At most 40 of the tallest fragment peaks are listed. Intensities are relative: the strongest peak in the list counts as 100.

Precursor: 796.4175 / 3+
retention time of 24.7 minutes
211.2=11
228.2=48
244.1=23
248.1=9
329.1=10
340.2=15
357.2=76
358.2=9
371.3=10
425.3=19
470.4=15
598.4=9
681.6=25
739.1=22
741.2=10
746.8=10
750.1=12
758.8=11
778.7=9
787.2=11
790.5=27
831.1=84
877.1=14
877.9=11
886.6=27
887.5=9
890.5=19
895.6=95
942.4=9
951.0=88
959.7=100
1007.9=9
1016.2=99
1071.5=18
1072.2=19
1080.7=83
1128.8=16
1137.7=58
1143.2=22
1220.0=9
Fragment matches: y2 +TK = 248.1; y8 = 890.5; y13 2+ = 681.6; y14 2+ +D = 739.1; y16 2+ +AL = 831.1; y17 2+ +E = 895.6; y18 2+ +Q = 959.7; y19 2+ +L = 1016.2; y20 2+ +E = 1080.7; y21 2+ +N = 1137.7; b2 +IN = 228.2; b3 +E = 357.2; b4 +L = 470.4; b5 +Q = 598.4; b18 2+ = 942.4; y17-H2O 2+ = 886.6; y21-H2O 2+ = 1128.8; b2-NH3 = 211.2; b3-NH3 = 340.2; a3 = 329.1; p-H2O 3+ = 790.5; b3 13C = 358.2
Ranking:
#1 INELQEALDAANSKNASLEKTK (very strong)
PTMs: none
Molecular formula: C100H171N29O38
Intensity explained: 73%
Source protein: Myosin-4 (unc-54, P02566)
Protein's organism: Caenorhabditis elegans
Neutral mass: 2386.231 Da
Order not shown by the fragments: A7-L8, A10-K14, N15-L18, E19-K20, T21-K22

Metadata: The sample derives from Caenorhabditis elegans. Recorded for this sample: strain: N2; genotype: wild type; material: whole worms; time: young adult; extract: amyloid enrichment (water-recovered, NaCl-precipitated insoluble fraction). Digestion enzyme: trypsin. The fragmentation method was HCD, and the measurements were made on Orbitrap Fusion Lumos. Expect fragment mass errors of up to 0.5 m/z.